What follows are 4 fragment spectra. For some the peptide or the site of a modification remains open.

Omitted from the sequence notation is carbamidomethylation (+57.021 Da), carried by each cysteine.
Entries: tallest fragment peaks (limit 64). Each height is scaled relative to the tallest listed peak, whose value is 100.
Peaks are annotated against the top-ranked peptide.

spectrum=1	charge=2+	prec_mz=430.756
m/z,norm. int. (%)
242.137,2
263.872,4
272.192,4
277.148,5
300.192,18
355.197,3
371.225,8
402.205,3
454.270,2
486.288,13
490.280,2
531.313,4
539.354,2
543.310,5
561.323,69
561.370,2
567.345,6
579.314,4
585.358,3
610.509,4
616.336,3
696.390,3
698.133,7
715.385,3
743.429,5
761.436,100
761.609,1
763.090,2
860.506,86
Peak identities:
490.280  y4
561.323  y5 +A
761.436  y6 +K(lac)
300.192  b2 +VK(lac)
371.225  b3 +A
585.358  b5 +TL
543.310  y5-H2O
743.429  y6-H2O
454.270  b4-H2O
567.345  b5-H2O
696.390  b6-H2O
272.192  a2
860.506  p
486.288  int. K(lac)ATL
Rank 1: VK(lac)ATLEK (0.75); something unlisted (0.25)

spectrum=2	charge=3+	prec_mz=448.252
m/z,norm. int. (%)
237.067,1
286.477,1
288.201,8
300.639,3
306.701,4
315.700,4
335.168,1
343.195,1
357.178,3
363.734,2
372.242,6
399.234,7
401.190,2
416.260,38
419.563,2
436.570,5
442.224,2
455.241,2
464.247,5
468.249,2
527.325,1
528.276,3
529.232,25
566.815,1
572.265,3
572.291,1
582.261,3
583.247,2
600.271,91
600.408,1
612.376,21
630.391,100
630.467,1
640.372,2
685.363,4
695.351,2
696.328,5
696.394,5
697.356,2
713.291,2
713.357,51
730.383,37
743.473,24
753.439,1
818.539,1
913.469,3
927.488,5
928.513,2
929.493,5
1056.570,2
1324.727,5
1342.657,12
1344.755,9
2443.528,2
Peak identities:
288.201  y2 +LR
416.260  y3 +Q
630.391  y4 +K(hib)
315.700  y4(2+)
743.473  y5 +I
372.242  y5(2+)
529.232  b4
600.271  b5 +A
300.639  b5(2+)
713.357  b6 +I
357.178  b6(2+)
927.488  b7 +K(hib)
464.247  b7(2+)
528.276  b8(2+) +Q
399.234  y3-NH3
582.261  b5-H2O
583.247  b5-NH3
695.351  b6-H2O
696.328  b6-NH3
455.241  b7-H2O(2+)
685.363  a6
343.195  int. K(hib)Q
Rank 1: NREEAIK(hib)QLR (0.90)
Elemental formula: C56H99N19O19
Cleavages seen: 5 of 9
Taxon: Mus musculus

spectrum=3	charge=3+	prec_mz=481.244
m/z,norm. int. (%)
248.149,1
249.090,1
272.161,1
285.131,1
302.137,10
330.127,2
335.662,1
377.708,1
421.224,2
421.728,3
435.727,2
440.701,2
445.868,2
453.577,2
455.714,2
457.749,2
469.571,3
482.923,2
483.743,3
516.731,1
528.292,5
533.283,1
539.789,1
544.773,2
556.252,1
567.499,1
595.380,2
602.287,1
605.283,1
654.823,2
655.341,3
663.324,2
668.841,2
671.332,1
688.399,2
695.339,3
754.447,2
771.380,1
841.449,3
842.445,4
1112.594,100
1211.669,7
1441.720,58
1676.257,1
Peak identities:
655.341  y5
377.708  y6(2+) +V
841.449  y7 +S
421.224  y7(2+)
528.292  y8(2+) +K(hib)
1112.594  y9 +G
1211.669  y10 +V
330.127  b3 +DDV
302.137  a3
1441.720  p
272.161  int. GK(hib)
Rank 1: DDVGK(hib)SVHELEK (0.90)
Elemental formula: C61H100N16O24
Cleavages seen: 6 of 11
Taxon: Mus musculus

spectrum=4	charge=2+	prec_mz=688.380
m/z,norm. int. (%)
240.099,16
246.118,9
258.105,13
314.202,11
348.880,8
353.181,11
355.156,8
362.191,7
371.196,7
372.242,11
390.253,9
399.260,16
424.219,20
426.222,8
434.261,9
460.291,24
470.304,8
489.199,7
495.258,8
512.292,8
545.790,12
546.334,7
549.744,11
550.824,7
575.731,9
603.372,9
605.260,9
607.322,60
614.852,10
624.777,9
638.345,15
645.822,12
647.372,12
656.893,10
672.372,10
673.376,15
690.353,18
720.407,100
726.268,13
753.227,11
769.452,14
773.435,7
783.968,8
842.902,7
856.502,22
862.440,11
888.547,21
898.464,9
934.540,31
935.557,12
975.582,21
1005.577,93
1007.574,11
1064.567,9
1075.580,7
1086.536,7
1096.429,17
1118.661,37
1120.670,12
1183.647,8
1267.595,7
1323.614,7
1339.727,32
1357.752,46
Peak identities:
460.291  y4
607.322  y5 +M(ox)
720.407  y6 +L
934.540  y7 +K(hib)
1005.577  y8 +A
1118.661  y9 +L
258.105  b2 +EQ
371.196  b3 +L
769.452  b6 +AK(hib)L
550.824  y9-H2O(2+)
614.852  y10-H2O(2+)
240.099  b2-H2O
353.181  b3-H2O
424.219  b4-H2O
638.345  b5-H2O
898.464  b7-H2O
1183.647  b10-H2O
399.260  int. LAK(hib)
Rank 1: EQLAK(hib)LM(ox)ATLR (0.90)
Elemental formula: C59H106N16O19S
Cleavages seen: 6 of 10
Taxon: Mus musculus

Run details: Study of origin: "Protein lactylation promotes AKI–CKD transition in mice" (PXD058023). The sample is from Mus musculus. The proteins underwent trypsin digestion. Spectrometer: timsTOF Pro. The peak lists were processed by MaxQuant, which moves fragments of known charge to their 1+ m/z.